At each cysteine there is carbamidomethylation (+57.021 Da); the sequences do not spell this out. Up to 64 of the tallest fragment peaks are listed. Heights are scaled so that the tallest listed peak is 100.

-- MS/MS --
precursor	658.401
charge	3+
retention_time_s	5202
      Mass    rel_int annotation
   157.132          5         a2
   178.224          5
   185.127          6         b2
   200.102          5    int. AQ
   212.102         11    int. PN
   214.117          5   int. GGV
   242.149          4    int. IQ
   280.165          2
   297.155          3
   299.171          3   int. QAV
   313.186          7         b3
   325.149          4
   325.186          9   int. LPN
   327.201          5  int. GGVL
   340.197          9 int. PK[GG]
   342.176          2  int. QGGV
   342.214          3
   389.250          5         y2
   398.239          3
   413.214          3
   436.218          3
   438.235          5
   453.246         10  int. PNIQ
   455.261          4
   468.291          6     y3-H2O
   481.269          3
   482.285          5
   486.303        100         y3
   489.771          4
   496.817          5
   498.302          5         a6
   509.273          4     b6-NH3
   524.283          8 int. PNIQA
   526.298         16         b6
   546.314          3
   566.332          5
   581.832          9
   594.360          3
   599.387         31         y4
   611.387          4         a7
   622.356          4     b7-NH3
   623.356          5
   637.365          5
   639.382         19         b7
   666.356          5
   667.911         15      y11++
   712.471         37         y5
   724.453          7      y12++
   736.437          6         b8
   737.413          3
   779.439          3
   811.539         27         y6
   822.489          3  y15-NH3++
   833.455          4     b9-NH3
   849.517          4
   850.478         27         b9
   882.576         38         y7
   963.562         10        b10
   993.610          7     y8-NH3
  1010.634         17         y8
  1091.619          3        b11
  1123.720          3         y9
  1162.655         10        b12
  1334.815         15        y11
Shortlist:
* IAQGGVLPNIQAVLLPK[GG]K: 0.95
Mods: a diglycine remnant of ubiquitin on K17
Theoretical neutral mass: 1972.1833 Da
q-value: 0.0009
Neutral mass: 1972.181 Da
Termini: one end was not made by the enzyme

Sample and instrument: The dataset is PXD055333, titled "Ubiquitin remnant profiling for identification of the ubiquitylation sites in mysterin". The sample was sourced from Homo sapiens. Experimental condition: strain: HEK293T; material: cells; extract: K-ε-GG ubiquitin remnant peptide enrichment. Digestion of the proteins employed trypsin. Fragment spectra were generated by HCD and measured on Orbitrap Fusion Lumos.